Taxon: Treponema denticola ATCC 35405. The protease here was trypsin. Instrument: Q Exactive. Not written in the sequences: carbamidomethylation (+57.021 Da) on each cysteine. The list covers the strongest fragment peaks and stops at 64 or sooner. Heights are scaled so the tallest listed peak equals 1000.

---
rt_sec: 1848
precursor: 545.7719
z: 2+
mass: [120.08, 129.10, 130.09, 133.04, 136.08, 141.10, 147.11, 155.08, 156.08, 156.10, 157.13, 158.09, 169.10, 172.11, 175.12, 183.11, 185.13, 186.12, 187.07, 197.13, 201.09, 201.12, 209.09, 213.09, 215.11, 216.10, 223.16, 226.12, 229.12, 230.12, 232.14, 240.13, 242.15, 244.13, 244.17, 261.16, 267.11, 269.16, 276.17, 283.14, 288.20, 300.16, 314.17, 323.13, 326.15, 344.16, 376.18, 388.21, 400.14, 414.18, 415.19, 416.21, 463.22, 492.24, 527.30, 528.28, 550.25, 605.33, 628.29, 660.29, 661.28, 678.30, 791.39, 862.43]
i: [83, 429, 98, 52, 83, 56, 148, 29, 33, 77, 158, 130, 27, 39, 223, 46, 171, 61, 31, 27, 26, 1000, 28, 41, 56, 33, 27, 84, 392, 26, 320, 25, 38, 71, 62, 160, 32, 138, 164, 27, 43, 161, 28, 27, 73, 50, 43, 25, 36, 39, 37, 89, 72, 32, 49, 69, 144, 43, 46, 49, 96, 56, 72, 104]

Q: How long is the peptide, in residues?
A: 10 residues long.

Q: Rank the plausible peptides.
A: {"DIALQSSDNK": "99%"}

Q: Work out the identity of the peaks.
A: 129.10: y1-H2O, 130.09: y1-NH3, 147.11: y1, 157.13: internal-IA-CO, 185.13: internal-IA, 201.12: a2, 216.10: internal-QS, 229.12: b2, 242.15: internal-LQ, 244.13: y2-NH3, 261.16: y2, 300.16: b3, 376.18: y3, 463.22: y4, 550.25: y5, 660.29: y6-H2O, 661.28: y6-NH3, 678.30: y6, 791.39: y7, 862.43: y8

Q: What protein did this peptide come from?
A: Flavin-dependent thymidylate synthase (thyX, Q73QY2), residues 107 to 116.

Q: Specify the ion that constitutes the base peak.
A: Peak at m/z 201.12, assigned a2: the first 2 residues (DI), charge 1+, minus CO.